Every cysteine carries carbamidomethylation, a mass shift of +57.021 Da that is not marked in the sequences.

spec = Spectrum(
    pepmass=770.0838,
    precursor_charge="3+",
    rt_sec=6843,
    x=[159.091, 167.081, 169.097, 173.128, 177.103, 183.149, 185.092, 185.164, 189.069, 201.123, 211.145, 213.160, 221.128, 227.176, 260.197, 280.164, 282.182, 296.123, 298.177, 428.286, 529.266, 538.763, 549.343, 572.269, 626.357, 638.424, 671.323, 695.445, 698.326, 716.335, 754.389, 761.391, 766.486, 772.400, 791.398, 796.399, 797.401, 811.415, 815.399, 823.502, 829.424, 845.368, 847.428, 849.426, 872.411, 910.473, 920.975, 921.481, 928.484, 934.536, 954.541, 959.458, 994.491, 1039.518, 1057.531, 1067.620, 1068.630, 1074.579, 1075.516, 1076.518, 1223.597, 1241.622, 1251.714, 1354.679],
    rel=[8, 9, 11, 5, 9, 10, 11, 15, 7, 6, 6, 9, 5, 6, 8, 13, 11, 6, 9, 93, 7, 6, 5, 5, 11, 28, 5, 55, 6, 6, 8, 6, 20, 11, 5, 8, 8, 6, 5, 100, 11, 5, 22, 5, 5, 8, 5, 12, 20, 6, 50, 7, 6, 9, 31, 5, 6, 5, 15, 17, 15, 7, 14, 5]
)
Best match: IVSWSQAGVEPSIMGAGPIPAIK
Assignment confidence: confident, 99%
Mods: none
Theoretical neutral mass: 2307.2297 Da
Mass error: -0.1 ppm
Intensity explained: 75%
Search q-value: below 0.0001
Taxon: Cricetulus griseus
Precursor neutral mass: 2307.230 Da
Ion assignments: y2 +IK = 260.197 | y4 +PA = 428.286 | y6 +PI = 638.424 | y7 +G = 695.445 | y8 +A = 766.486 | y9 +G = 823.502 | y10 +M = 954.541 | y11 +I = 1067.620 | y13 +PS = 1251.714 | y13++ = 626.357 | b2 +IV = 213.160 | b7 = 772.400 | b8 +G = 829.424 | b9 +V = 928.484 | b10 +E = 1057.531 | b12 +PS = 1241.622 | b3-H2O = 282.182 | b7-H2O = 754.389 | b8-H2O = 811.415 | b9-H2O = 910.473 | b10-H2O = 1039.518 | b12-H2O = 1223.597 | a2 = 185.164 | int. PS-H2O = 167.081 | int. PA = 169.097 | int. SI-CO = 173.128 | int. PI-CO = 183.149 | int. PS = 185.092 | int. MG = 189.069 | int. SI = 201.123 | int. PI = 211.145 | int. PSI-H2O = 280.164 | int. PSI = 298.177 | W immonium = 159.091 | y11 iso1 = 1068.630

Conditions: Species: Cricetulus griseus. The sample: strain: CHO-K1 (monoclonal antibody producing); material: cells; medium: SFM-II; treatment: 37 °C (no shift). The proteins were cleaved with trypsin. The fragmentation method was HCD, and the measurements were made on Orbitrap Eclipse.